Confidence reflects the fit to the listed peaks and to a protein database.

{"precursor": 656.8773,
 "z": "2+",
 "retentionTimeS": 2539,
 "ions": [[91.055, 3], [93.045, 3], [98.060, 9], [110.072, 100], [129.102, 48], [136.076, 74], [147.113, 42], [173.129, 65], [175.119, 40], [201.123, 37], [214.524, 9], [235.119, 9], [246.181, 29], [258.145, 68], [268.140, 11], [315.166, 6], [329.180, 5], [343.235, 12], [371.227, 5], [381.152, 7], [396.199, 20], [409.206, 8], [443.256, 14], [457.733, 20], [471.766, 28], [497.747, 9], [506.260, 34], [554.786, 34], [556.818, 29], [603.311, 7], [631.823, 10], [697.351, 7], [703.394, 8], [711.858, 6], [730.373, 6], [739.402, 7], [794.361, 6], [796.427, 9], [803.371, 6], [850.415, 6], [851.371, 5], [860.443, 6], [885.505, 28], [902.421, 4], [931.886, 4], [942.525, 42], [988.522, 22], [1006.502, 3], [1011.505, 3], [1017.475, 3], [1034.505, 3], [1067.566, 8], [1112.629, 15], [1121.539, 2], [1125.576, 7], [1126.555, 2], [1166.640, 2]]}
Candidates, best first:
#1 SLGLGPGEKVEVK 99%
Modified residues: none; Precursor error: +0.2 ppm; Matched intensity: 47%; Source protein: S1 RNA-binding domain-containing protein 1 (Srbd1, Q497V5); Order taken from the database: S1-L2, P6-E11
Fragment ions:
147.113: y1 +K
246.181: y2 +V
885.505: y8
443.256: y8²⁺
942.525: y9 +G
471.766: y9²⁺
1112.629: y11 +GL
556.818: y11²⁺
201.123: b2 +SL
258.145: b3 +G
371.227: b4 +L
1067.566: b11
1166.640: b12 +V
129.102: y1-H2O
173.129: a2
343.235: a4
315.166: int. GEK

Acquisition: Sample: Mus musculus. Digestion enzyme: trypsin. Fragmentation was carried out by HCD, with Q Exactive HF-X as the instrument.